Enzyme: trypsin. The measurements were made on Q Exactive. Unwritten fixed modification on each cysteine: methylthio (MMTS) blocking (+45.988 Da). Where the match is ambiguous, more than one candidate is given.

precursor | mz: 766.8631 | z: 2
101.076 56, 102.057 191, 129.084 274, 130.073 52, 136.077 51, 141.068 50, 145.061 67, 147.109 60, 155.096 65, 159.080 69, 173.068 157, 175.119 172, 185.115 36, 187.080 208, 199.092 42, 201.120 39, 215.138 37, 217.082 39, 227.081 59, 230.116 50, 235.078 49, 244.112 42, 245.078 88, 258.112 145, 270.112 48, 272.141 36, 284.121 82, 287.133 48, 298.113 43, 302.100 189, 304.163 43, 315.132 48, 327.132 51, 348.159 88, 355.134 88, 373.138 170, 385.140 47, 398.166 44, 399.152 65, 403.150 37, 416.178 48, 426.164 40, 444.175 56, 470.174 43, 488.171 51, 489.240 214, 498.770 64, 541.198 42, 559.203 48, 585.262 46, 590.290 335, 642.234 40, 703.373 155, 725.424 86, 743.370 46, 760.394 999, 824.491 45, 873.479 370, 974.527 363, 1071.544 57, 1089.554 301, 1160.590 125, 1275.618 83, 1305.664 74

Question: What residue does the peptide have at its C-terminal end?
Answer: R, that is, arginine.

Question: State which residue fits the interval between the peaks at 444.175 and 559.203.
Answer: That is a gap of 115.028, so it matches aspartate (D) (residue mass 115.027).

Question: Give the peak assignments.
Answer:
102.057: imm. E
175.119: y1
215.138: int TL
217.082: int DT
230.116: a3
245.078: int ED
258.112: b3
287.133: y2-NH3
302.100: int GED
304.163: y2
315.132: int GQE
373.138: b4
416.178: a5
426.164: b5-H2O
444.175: b5
489.240: y4
559.203: b6
590.290: y5
642.234: b7-H2O
703.373: y6
743.370: y7-NH3
760.394: y7
873.479: y8
974.527: y9
1071.544: y10-H2O
1089.554: y10
1160.590: y11
1275.618: y12

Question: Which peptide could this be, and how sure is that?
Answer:
1) AGEDADTLGLTGQER, secure, 99%

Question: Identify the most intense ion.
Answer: The peak at m/z 760.394 belongs to y7, i.e. the last 7 residues (GLTGQER), charge 1+.